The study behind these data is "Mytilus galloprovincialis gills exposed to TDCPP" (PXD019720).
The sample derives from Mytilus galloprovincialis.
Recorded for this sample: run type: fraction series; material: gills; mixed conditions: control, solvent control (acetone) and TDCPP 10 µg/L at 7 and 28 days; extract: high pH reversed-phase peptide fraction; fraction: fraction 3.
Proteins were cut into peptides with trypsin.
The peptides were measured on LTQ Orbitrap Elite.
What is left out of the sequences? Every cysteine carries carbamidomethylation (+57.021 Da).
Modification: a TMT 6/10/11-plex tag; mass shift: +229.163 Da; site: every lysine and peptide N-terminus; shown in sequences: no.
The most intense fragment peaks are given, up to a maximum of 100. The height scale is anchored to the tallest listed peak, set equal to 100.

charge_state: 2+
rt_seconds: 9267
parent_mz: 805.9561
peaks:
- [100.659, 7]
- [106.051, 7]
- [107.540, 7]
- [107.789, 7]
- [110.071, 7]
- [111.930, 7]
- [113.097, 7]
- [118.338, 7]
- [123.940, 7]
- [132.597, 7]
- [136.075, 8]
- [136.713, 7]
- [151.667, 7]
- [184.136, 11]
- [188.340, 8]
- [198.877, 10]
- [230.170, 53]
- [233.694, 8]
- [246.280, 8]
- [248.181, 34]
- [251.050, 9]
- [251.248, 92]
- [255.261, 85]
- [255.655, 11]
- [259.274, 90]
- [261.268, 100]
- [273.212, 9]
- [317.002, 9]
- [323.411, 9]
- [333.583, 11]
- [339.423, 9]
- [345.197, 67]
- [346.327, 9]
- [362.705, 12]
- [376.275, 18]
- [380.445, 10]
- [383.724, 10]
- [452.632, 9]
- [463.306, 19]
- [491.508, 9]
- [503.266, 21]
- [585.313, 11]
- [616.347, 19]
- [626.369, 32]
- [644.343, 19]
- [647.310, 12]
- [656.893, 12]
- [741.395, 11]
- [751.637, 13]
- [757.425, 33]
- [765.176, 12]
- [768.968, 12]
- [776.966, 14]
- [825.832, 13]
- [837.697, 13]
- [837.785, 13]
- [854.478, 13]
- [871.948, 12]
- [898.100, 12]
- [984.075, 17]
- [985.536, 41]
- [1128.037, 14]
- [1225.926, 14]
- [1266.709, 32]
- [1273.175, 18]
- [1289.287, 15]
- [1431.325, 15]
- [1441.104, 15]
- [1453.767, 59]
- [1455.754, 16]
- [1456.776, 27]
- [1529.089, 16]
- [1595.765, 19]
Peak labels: y1 +K 376.275; y2 +S 463.306; y3 +Y 626.369; y4 +D 741.395; y5 +L 854.478; y9 1266.709; b1 +N[Deamidated] 345.197; b4 +GEL 644.343; b5 +L 757.425; b7 +LD 985.536; a3 503.266; a4 616.347; imm Y 136.075; intact tag 230.170
Sequences that fit: {"N[Deamidated]GELLLDYSK": "99%"}
Calculated mass: 1609.8969 Da | Precursor mass error: +0.5 ppm | Intensity explained: 27% | Protein's organism: Mytilus galloprovincialis